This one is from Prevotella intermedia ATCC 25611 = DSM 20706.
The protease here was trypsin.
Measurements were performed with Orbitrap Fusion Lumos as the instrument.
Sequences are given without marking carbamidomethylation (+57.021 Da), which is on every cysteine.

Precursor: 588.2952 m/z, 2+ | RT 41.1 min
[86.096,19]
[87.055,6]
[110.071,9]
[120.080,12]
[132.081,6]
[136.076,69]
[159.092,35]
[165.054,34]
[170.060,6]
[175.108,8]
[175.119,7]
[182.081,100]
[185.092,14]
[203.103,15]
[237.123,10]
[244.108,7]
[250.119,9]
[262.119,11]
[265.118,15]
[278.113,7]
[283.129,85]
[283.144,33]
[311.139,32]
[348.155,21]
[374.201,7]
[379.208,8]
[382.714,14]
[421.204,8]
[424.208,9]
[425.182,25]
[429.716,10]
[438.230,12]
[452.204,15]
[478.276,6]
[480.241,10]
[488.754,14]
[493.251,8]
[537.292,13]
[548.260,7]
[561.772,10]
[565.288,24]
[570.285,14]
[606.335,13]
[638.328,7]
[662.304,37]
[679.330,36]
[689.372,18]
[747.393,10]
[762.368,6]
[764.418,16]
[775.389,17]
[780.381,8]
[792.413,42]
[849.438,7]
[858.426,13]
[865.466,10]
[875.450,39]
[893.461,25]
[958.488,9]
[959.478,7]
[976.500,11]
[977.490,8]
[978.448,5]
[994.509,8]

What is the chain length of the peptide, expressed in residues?
Its length is 10 residues.

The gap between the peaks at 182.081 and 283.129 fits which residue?
It works out to 101.048, which fits threonine (T) (residue mass 101.048).

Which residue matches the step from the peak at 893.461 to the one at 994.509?
Measured gap 101.048 versus residue mass 101.048: a match to threonine (T).

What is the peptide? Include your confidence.
1) WGAHLNLTTY (confidence 99%)

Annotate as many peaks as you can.
imm L/I	86.096
imm N	87.055
imm H	110.071
imm Y	136.076
imm W	159.092
internal TT-CO	175.108
y1	182.081
internal TT-H2O	185.092
internal TT	203.103
b2	244.108
y2-H2O	265.118
y2	283.129
b5²⁺	283.144
internal GAHL	379.208
a4	424.208
b8-H2O²⁺	438.230
b4	452.204
internal HLNL	478.276
b9-H2O²⁺	488.754
a5	537.292
b5	565.288
b6-NH3	662.304
b6	679.330
a7	764.418
b7-NH3	775.389
b7	792.413
a8	865.466
b8-H2O	875.450
b8	893.461
b9-H2O	976.500
b9-NH3	977.490
b9	994.509

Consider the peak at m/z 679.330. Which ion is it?
m/z 679.330: b6, the first 6 residues (WGAHLN), charge 1+.

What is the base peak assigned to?
Peak at m/z 182.081, assigned y1: the last residue (Y), charge 1+.

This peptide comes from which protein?
SusC/RagA family protein (CTM46_02920, A0A2D3LIW4), residues 812 to 821 (other genes whose proteins hold it: 6).

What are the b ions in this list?
b2, b4, b5, b6, b7, b8 and b9.